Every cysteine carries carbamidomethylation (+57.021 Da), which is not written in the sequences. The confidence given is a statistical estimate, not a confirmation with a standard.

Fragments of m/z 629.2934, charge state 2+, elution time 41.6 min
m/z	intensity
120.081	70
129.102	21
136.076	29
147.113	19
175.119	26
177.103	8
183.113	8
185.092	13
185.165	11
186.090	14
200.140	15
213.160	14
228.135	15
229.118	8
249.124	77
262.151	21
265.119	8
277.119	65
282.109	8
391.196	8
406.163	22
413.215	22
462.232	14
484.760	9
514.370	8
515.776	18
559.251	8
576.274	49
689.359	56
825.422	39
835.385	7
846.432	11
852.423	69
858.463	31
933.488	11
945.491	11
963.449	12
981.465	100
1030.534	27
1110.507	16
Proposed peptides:
1. FEEYLNAESR, probability 99%
Molecular formula: C55H80N14O20 | Stretches of unproven order: none
Fragment matches: y1 at 175.119, y2 at 262.151, y3 at 391.196, y4 at 462.232, y5 at 576.274, y6 at 689.359, y7 at 852.423, y8 at 981.465, y9 at 1110.507, b2 at 277.119, b3 at 406.163, y5-NH3 at 559.251, y8-H2O at 963.449, a2 at 249.124, internal-NA at 186.090, internal-LN-CO at 200.140, internal-LN at 228.135, imm(F) at 120.081, imm(Y) at 136.076

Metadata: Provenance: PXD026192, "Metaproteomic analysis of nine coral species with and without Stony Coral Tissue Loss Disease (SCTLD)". Experimental condition: organism: Diploria labyrinthiformis; material: coral nubbin (tissue with skeleton). Proteins were digested with trypsin. Instrument = Orbitrap Fusion Lumos.